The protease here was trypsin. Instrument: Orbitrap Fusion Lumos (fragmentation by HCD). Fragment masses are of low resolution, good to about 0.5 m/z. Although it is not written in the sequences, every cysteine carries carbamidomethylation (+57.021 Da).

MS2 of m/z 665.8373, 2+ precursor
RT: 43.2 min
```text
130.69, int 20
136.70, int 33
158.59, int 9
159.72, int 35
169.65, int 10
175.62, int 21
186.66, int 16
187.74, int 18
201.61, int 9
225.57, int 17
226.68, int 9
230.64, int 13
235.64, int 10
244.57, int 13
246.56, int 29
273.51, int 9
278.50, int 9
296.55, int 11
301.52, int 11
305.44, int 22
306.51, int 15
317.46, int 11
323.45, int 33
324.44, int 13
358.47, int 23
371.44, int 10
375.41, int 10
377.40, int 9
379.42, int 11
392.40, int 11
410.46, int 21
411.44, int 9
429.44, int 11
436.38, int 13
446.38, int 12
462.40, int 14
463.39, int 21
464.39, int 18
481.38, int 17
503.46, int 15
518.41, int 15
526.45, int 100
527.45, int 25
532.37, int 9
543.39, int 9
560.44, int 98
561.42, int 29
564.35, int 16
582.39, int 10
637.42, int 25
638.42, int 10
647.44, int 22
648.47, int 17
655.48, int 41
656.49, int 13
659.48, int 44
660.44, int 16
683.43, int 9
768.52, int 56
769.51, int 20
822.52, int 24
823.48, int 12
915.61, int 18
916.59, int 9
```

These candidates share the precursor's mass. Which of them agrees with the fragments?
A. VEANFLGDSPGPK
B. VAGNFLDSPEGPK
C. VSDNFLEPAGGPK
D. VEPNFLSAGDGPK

C, namely VSDNFLEPAGGPK. Totals of matched b and y ions: 3 for A, 3 for B, 9 for C and 5 for D.

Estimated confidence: near certain, 99%
Peaks accounted for: 358.47 y4, 429.44 y5, 526.45 y6, 527.45 y6 isotope, 637.42 y7-H2O, 655.48 y7, 656.49 y7 isotope, 768.52 y8, 769.51 y8 isotope, 915.61 y9, 916.59 y9 isotope